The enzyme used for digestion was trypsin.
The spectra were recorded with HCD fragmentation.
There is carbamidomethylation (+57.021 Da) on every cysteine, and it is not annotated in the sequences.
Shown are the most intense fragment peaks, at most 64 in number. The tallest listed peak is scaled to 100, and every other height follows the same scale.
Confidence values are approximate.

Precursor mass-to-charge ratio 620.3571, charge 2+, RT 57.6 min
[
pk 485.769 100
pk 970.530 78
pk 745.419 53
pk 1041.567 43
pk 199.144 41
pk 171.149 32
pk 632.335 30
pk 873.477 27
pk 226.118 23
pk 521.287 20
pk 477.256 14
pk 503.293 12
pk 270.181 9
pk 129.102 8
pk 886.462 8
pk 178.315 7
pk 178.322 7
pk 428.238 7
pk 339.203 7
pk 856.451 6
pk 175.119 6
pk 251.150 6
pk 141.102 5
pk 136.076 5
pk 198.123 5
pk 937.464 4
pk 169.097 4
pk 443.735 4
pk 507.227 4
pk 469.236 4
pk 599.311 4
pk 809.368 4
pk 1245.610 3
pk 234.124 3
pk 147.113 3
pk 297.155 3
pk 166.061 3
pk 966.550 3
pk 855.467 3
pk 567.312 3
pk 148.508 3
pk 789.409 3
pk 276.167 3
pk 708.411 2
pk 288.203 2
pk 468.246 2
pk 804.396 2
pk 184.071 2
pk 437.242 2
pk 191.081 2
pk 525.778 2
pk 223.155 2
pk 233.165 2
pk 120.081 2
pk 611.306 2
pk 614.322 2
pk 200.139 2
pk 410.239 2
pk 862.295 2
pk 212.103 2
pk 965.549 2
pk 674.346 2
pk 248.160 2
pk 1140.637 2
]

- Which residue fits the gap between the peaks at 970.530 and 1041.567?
  Between the peaks lies a gap of 71.037, matching alanine (A), for which the residue mass is 71.037.

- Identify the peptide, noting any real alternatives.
  VVAPQIESQLR
Match confidence: secure, 99%

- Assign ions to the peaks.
  y1 at 175.119, y2 at 288.203, y4 at 503.293, y5 at 632.335, y6 at 745.419, y7 at 873.477, y7(2+) at 437.242, y8 at 970.530, y8(2+) at 485.769, y9 at 1041.567, y9(2+) at 521.287, y10 at 1140.637, b2 at 199.144, b3 at 270.181, y5-18 at 614.322, y7-18 at 855.467, y7-17 at 856.451, y7-18(2+) at 428.238, y8-17(2+) at 477.256, a2 at 171.149, int. AP-28 at 141.102, int. AP at 169.097, int. PQ-28 at 198.123, int. PQ at 226.118, int. APQ at 297.155, int. PQI at 339.203, int. APQI at 410.239, int. PQIE at 468.246

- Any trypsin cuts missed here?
  Count: 0.